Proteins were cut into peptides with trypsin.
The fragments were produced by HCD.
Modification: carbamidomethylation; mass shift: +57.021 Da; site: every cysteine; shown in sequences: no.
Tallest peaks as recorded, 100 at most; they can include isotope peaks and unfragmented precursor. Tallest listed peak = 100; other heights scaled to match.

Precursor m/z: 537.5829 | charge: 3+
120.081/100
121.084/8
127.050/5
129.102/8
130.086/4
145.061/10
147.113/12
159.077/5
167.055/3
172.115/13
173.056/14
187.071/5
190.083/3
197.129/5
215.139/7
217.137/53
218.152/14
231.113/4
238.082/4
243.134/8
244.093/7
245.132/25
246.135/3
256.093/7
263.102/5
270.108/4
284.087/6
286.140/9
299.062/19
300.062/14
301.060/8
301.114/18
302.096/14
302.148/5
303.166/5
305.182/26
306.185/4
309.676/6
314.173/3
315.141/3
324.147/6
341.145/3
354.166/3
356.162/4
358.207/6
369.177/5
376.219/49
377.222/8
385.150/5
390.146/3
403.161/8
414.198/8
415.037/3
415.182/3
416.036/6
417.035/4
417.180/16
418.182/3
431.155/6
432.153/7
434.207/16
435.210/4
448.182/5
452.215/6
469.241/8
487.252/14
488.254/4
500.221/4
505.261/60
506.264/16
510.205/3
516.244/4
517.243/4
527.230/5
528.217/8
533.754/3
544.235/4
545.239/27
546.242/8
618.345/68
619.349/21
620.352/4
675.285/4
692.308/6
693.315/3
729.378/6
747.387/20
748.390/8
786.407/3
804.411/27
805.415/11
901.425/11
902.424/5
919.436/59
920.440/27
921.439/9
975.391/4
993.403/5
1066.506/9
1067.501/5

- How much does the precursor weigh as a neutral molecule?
  1609.727 Da, obtained as 3 × (m/z − 1.00728).

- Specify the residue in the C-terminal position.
  K = lysine.

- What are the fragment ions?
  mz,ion
147.113,y1
218.152,y2
305.182,y3
376.219,y4
505.261,y5
618.345,y6
309.676,y6(2+)
747.387,y7
804.411,y8
919.436,y9
1066.506,y10
533.754,y10(2+)
245.132,b2
417.180,b4
545.239,b5
692.308,b6
993.403,b9
129.102,y1-18
130.086,y1-17
358.207,y4-18
487.252,y5-18
729.378,y7-18
901.425,y9-18
527.230,b5-18
528.217,b5-17
675.285,b6-17
975.391,b9-18
217.137,a2
517.243,a5
145.061,int GD-28
159.077,int AS
173.056,int GD
187.071,int GE
215.139,int EL-28
243.134,int EL
244.093,int DQ
263.102,int FN[+0.9840]
284.087,int N[+0.9840]GE-18
286.140,int LGD
301.114,int GDQ
302.096,int N[+0.9840]GE
314.173,int LEA
414.198,int LGDQ
415.182,int N[+0.9840]GEL
448.182,int GDQF
120.081,imm(F)
121.084,imm(F) isotope
246.135,b2 isotope
306.185,y3 isotope
377.222,y4 isotope
418.182,b4 isotope
488.254,y5-18 isotope
506.264,y5 isotope
546.242,b5 isotope
619.349,y6 isotope
620.352,y6 2nd isotope
693.315,b6 isotope
748.390,y7 isotope
805.415,y8 isotope
902.424,y9-18 isotope
920.440,y9 isotope
921.439,y9 2nd isotope
1067.501,y10 isotope

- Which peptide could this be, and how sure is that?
  MLGDQFN[+0.9840]GELEASAK
Probability correct: 0.99